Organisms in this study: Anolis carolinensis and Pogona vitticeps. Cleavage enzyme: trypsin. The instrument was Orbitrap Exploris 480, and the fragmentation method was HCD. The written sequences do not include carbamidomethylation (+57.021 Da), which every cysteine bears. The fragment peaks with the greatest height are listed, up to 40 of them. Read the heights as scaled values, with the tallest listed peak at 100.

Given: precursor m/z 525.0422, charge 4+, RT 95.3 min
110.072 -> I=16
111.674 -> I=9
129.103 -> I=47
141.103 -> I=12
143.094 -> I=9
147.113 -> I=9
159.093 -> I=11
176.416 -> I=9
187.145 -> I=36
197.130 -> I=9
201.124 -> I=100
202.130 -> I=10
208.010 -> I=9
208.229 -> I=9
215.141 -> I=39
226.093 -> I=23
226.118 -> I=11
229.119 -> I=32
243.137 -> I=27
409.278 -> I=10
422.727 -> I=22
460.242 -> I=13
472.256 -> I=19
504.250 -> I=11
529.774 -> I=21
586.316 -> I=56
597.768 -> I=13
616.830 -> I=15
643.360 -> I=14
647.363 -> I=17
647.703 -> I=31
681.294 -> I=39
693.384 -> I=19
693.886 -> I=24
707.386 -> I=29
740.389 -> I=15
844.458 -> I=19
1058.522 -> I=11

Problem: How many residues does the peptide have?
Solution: Its length is 17 residues.

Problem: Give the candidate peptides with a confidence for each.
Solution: DLLELQTLIDVHFEQRK
Certainty: confident, 99%
Alternatives: nothing close

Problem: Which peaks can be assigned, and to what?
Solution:
m/z 110.072: immonium H
m/z 129.103: y1-H2O
m/z 147.113: y1
m/z 187.145: internal-TL-CO
m/z 197.130: internal-TL-H2O
m/z 201.124: a2
m/z 202.130: a2 13C
m/z 215.141: internal-TL
m/z 229.119: b2
m/z 422.727: y6²⁺
m/z 472.256: y7²⁺
m/z 529.774: y8²⁺
m/z 586.316: y9²⁺
m/z 693.384: y11²⁺
m/z 693.886: y11²⁺ 13C
m/z 707.386: y5

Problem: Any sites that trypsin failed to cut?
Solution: 1, after R16.

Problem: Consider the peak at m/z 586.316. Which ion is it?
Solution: For m/z 586.316, the assignment is y9²⁺: the last 9 residues (IDVHFEQRK), charge 2+.